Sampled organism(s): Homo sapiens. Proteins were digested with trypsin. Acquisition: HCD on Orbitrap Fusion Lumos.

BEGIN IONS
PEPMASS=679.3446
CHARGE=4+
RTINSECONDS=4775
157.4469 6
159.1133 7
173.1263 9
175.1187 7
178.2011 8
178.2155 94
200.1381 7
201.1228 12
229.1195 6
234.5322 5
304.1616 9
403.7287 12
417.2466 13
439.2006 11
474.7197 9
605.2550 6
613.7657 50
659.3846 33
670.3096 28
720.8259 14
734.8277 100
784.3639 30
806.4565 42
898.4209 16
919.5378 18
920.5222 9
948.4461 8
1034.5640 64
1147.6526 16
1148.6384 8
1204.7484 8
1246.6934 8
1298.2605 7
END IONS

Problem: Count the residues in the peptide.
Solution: Length: 22 residues.

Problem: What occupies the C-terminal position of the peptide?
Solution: That is arginine (R).

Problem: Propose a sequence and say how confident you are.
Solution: {"NTHATTHNAYDLEVIDIFK(gg)IER": "99%"}

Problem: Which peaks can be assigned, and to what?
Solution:
mz,ion
175.1187,y1
304.1616,y2
417.2466,y3
659.3846,y4
806.4565,y5
403.7287,y5^2
919.5378,y6
1034.5640,y7
1147.6526,y8
439.2006,b8^2
474.7197,b9^2
613.7657,b11^2
670.3096,b12^2
734.8277,b13^2
784.3639,b14^2
898.4209,b16^2
605.2550,b11-NH3^2
201.1228,DL-CO internal
229.1195,DL internal